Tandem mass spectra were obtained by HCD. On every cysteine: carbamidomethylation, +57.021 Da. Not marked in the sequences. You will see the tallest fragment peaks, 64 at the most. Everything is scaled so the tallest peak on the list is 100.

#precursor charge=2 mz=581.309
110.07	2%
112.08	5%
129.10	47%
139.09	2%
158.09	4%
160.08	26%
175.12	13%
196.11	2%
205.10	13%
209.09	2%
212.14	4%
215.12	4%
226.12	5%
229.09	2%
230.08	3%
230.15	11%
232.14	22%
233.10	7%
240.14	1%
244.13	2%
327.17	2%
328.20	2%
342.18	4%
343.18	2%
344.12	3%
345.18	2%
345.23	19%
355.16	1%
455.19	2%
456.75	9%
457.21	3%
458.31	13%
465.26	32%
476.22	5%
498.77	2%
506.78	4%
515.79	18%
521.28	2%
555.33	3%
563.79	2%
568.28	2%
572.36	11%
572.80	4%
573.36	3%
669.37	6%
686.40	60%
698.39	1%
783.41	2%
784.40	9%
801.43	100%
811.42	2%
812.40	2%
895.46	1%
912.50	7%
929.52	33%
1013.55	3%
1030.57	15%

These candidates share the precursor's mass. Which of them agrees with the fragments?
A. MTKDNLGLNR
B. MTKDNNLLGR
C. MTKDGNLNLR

B, which is MTKDNNLLGR. Matching b and y ions: 9 for A, 12 for B and 9 for C.

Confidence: near certain, 99%
Peak labels: [(175.12, "y1"), (232.14, "y2"), (345.23, "y3"), (458.31, "y4"), (686.40, "y6"), (801.43, "y7"), (929.52, "y8"), (465.26, "y8++"), (1030.57, "y9"), (515.79, "y9++"), (233.10, "b2"), (476.22, "b4"), (158.09, "y1-NH3"), (215.12, "y2-NH3"), (328.20, "y3-NH3"), (555.33, "y5-NH3"), (669.37, "y6-NH3"), (783.41, "y7-H2O"), (784.40, "y7-NH3"), (912.50, "y8-NH3"), (456.75, "y8-NH3++"), (1013.55, "y9-NH3"), (506.78, "y9-H2O++"), (343.18, "b3-H2O"), (205.10, "a2"), (572.80, "parent-NH3++"), (212.14, "int. TK-H2O"), (229.09, "int. NN"), (230.08, "int. DN"), (230.15, "int. TK"), (244.13, "int. KD"), (327.17, "int. TKD-H2O"), (342.18, "int. NNL"), (344.12, "int. DNN"), (345.18, "int. TKD"), (457.21, "int. DNNL")]